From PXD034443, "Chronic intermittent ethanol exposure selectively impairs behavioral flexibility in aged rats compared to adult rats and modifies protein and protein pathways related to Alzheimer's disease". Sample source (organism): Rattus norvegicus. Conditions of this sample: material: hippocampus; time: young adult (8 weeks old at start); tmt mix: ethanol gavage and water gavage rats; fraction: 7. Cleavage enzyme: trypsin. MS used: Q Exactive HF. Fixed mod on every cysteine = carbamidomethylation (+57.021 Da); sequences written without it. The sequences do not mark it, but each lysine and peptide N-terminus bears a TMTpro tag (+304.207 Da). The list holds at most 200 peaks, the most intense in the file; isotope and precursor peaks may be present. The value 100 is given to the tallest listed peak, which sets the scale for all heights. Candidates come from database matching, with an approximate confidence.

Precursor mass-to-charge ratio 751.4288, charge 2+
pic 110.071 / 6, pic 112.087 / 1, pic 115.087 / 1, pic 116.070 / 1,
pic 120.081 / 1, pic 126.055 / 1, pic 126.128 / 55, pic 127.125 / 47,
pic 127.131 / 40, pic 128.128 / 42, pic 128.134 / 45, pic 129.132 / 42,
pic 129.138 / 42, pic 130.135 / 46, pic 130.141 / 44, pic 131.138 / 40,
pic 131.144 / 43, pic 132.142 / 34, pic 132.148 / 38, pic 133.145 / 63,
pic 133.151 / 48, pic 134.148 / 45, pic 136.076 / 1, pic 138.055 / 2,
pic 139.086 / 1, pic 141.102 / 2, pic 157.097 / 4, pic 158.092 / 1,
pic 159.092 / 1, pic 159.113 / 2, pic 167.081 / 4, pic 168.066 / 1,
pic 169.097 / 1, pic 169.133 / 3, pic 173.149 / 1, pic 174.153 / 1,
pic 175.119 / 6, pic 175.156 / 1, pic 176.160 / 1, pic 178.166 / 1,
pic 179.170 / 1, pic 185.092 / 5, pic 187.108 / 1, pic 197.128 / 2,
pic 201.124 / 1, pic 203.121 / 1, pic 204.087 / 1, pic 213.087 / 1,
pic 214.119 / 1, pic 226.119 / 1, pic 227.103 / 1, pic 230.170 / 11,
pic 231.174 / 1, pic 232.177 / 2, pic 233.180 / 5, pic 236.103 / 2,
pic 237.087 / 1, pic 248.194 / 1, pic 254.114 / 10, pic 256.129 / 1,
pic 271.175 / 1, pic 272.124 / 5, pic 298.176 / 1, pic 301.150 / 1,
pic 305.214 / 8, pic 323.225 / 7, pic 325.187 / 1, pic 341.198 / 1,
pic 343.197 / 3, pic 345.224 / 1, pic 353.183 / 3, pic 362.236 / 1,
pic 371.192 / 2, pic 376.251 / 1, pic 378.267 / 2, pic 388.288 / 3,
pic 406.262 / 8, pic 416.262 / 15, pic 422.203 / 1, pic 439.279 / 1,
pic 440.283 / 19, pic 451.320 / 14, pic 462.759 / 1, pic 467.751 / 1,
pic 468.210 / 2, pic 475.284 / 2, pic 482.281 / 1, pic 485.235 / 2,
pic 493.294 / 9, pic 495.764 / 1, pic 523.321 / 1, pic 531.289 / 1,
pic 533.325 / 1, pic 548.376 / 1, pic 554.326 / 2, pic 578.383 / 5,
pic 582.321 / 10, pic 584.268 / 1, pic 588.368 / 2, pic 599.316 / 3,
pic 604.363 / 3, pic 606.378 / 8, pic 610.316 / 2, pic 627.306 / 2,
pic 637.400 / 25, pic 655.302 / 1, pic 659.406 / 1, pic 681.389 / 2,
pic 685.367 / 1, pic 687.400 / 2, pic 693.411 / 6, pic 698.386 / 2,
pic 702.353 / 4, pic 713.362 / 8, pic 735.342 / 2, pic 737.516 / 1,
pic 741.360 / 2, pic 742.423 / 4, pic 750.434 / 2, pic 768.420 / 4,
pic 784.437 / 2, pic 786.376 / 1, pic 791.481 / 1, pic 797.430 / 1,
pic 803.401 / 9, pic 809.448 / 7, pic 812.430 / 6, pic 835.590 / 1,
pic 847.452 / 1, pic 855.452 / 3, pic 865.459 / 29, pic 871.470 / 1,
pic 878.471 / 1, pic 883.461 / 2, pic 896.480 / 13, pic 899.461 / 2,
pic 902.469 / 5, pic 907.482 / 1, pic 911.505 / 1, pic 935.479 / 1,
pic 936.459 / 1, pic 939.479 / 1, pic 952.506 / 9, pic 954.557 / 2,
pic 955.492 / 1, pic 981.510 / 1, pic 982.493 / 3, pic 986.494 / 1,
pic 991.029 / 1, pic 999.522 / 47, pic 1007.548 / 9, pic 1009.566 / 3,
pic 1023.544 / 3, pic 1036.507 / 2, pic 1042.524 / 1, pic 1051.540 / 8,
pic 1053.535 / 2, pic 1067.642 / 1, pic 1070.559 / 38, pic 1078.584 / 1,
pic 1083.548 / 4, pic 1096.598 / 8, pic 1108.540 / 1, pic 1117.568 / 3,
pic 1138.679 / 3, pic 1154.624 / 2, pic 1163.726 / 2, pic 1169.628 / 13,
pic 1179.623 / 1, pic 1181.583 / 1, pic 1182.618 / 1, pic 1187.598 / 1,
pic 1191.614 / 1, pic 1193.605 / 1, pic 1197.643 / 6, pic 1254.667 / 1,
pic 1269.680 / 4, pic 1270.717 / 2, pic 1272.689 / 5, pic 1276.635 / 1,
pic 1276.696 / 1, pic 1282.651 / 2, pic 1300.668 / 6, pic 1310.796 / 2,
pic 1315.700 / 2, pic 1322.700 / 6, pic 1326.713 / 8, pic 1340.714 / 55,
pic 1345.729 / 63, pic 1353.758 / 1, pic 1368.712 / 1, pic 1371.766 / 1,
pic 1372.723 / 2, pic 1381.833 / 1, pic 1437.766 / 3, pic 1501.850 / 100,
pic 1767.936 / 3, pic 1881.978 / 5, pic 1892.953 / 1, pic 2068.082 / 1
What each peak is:
ion	m/z
y(1) +K	451.320
y(2) +W	637.400
y(4) +GN[Deamidated]	809.448
y(5) +S	896.480
y(6) +I	1009.566
y(7) +S	1096.598
b(1) +T	406.262
b(2) +S	493.294
b(3) +I	606.378
b(4) +S	693.411
b(6) +GN[Deamidated]	865.459
b(7) +W	1051.540
y(5)-H2O	878.471
y(7)-H2O	1078.584
b(2)-H2O	475.284
b(3)-H2O	588.368
b(6)-H2O	847.452
a(1)	378.267
a(3)	578.383
a(7)	1023.544
parent-H2O++	742.423
parent	1501.850
Imm-W	159.092
whole tag	305.214
reporter ion	126.128
reporter ion	127.125
reporter ion	127.131
reporter ion	128.128
reporter ion	128.134
reporter ion	129.132
reporter ion	129.138
reporter ion	130.135
reporter ion	130.141
reporter ion	131.138
reporter ion	131.144
reporter ion	132.142
reporter ion	132.148
reporter ion	133.145
reporter ion	133.151
reporter ion	134.148
Candidates:
  TSISGN[Deamidated]WK | probable, 95%
Formula: C55[13C]14H110N12[15N]4O20 | Precursor error: -0.2 ppm | Backbone bonds with an ion: 6 of 7 | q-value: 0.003 | Observed mass: 1500.843 Da